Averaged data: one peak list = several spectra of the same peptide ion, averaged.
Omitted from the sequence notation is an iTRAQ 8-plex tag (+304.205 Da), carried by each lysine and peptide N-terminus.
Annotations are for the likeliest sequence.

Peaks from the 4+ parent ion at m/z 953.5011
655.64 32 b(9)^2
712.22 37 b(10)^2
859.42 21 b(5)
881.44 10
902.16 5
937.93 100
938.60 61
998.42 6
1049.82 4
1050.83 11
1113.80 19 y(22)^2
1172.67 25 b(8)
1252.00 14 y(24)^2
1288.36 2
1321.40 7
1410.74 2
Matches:
* MNPLVSLLHLYDVVNAPGVTADVSHM(+15.99)DTGAVVR	0.60

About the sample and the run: Species of origin: Arabidopsis thaliana. Peptides were fragmented with CID. Fragments were measured at unit resolution, so match them within 0.5 m/z.